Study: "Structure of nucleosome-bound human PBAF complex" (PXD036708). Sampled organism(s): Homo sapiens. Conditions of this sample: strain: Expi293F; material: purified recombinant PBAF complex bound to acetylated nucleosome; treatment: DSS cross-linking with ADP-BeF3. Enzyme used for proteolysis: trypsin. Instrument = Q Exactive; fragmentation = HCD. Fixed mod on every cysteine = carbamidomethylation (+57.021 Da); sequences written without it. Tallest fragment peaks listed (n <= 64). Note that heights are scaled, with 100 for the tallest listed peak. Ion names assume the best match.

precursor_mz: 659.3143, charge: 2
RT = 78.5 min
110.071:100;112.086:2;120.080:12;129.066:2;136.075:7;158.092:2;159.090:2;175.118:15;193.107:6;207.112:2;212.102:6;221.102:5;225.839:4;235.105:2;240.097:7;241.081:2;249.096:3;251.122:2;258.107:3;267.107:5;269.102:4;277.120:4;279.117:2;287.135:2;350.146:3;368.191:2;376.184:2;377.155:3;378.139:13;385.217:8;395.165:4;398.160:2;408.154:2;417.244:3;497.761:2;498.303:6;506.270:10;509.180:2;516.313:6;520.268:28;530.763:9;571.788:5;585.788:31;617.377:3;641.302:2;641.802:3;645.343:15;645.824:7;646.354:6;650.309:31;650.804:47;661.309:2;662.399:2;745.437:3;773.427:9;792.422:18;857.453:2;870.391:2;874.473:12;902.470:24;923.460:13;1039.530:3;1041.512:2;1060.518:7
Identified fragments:
ion	m/z
y1 +R	175.118
y3 +LE	417.244
y4 +V	516.313
y6 +FE	792.422
y7 +M	923.460
y8 +H	1060.518
y8^2+	530.763
b2 +QE	258.107
b3 +H	395.165
y1-NH3	158.092
y2-NH3	287.135
y4-H2O	498.303
b2-H2O	240.097
b2-NH3	241.081
b3-H2O	377.155
b3-NH3	378.139
b4-NH3	509.180
precursor-H2O^2+	650.309
precursor-NH3^2+	650.804
int. EH-H2O	249.096
int. MF-CO	251.122
int. EH	267.107
int. FE	277.120
int. MF	279.117
int. FEV	376.184
int. MFE	408.154
immonium H	110.071
immonium R-NH3	112.086
immonium F	120.080
Best candidate: QEHMFEVLER
Probability correct: 99%
Close rivals: none
Modifications: none; Calculated monoisotopic mass: 1316.6183 Da; Error: -3.2 ppm; Explained intensity: 59%; Backbone bonds with an ion: 6 of 9; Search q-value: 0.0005; Protein match: Protein polybromo-1 (PBRM1, Q86U86); Protein positions: 841-850; Measured neutral mass: 1316.614 Da; Specificity: one end was not made by the enzyme; Order taken from the database: Q1-E2, F5-E6, L8-E9